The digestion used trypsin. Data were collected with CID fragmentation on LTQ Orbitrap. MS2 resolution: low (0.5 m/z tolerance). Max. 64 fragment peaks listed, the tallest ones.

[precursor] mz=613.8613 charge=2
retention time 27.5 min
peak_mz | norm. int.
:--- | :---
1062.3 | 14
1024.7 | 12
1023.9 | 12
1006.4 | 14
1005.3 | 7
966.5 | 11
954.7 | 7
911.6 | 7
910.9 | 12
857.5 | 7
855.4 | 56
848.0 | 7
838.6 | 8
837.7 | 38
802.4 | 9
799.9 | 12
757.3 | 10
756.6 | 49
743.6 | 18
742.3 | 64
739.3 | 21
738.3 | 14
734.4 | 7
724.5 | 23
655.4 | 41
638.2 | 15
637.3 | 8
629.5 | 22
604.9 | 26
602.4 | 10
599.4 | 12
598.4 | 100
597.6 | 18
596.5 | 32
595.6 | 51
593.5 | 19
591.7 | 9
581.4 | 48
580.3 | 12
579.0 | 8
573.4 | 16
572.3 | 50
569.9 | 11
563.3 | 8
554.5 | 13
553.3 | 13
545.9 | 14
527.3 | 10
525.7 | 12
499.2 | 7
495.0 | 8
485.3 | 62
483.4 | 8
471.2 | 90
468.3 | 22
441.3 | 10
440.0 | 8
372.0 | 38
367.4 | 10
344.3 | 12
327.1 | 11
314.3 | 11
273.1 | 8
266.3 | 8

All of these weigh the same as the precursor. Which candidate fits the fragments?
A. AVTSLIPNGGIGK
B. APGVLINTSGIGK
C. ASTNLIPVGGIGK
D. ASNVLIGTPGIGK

Best fit: D

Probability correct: 99%
Ion assignments: 273.1 b3, 344.3 a4, 372.0 b4 or y8++, 468.3 b5-NH3, 471.2 y5, 485.3 b5, 572.3 y6, 573.4 y6 M+1, 580.3 b6-H2O, 581.4 b6-NH3, 598.4 b6, 599.4 b6 M+1, 604.9 p-H2O++, 629.5 y7, 637.3 b7-H2O, 655.4 b7, 724.5 y8-H2O, 738.3 b8-H2O, 739.3 b8-NH3, 742.3 y8, 756.6 b8, 855.4 y9, 954.7 y10